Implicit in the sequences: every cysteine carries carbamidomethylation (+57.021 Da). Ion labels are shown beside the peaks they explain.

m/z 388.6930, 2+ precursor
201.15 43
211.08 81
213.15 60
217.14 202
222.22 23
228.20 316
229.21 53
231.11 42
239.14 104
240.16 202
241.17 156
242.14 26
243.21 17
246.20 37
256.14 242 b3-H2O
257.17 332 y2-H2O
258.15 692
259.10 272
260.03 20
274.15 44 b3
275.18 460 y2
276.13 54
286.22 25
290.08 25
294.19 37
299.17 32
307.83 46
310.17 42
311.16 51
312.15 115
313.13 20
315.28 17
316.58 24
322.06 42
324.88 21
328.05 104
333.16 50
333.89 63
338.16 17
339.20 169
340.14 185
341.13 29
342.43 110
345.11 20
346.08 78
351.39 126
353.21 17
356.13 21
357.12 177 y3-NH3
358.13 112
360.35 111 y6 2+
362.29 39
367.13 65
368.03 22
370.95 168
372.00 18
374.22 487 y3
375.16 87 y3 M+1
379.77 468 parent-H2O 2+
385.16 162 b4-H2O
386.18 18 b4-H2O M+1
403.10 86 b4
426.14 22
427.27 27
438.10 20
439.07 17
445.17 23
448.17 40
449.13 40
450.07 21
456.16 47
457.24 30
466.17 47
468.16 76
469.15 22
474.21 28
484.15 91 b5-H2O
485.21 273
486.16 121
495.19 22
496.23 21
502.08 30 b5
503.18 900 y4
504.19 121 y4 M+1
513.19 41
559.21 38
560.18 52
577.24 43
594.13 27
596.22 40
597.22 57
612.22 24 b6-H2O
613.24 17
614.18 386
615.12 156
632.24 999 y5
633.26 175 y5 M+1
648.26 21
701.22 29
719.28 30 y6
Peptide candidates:
#1 GSEEVQK (confidence 0.95)
Theoretical neutral mass: 775.3712 Da
Intensity explained: 45%
Source protein: Isocitrate dehydrogenase [NADP] (icd, P39126)
Protein's organism: Bacillus subtilis
Precursor neutral mass: 775.371 Da

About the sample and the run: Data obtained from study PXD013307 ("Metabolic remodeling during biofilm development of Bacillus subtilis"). organism=Bacillus subtilis subsp. subtilis NCIB 3610 = ATCC 6051 = DSM 10. Recorded for this sample: strain: NCIB 3610; material: pellicle biofilm cells; time: 32 h. Protease: trypsin. Fragmentation was carried out by HCD. MS2 resolution: low (0.5 m/z tolerance).